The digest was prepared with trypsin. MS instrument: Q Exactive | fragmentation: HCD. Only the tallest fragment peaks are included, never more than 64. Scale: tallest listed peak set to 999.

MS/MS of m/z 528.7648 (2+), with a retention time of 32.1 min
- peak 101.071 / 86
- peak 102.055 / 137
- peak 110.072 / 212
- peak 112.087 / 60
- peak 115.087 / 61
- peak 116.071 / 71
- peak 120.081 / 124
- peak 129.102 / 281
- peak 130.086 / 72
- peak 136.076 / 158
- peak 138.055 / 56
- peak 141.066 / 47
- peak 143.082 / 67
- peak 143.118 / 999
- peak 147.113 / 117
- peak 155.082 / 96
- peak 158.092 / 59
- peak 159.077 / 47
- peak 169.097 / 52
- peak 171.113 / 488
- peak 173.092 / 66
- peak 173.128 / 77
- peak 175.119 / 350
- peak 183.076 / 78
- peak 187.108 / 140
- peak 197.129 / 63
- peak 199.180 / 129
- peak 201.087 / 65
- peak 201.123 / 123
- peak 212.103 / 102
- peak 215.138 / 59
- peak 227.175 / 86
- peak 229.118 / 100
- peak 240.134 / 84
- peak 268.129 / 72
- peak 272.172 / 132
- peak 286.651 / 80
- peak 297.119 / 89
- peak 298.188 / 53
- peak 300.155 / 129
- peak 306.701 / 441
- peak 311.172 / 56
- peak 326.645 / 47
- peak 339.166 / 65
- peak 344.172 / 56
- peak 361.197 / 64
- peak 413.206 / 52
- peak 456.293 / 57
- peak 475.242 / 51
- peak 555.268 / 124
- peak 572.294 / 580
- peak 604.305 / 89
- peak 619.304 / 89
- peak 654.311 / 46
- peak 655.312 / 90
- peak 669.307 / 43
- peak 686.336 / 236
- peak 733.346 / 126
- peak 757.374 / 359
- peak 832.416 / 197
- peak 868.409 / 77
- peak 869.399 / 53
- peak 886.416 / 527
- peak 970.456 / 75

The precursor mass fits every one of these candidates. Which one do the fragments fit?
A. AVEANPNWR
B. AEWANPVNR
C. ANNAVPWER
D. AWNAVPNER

AVEANPNWR, labeled A. Matched b and y ions: 10 for A, 3 for B, 1 for C and 1 for D.

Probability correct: 0.99
Interpreted peaks:
Imm-E	102.055
Imm-R-NH3	112.087
a2+	143.118
y1-NH3+	158.092
b2+	171.113
int EA-CO	173.092
y1+	175.119
int EA-H2O	183.076
int EA	201.087
int VE-CO	201.123
int NP	212.103
int VE	229.118
y4++	286.651
b3+	300.155
y2-NH3+	344.172
y2+	361.197
y3+	475.242
y4-NH3+	555.268
y4+	572.294
y5-NH3+	669.307
y5+	686.336
y6+	757.374
y7-H2O+	868.409
y7+	886.416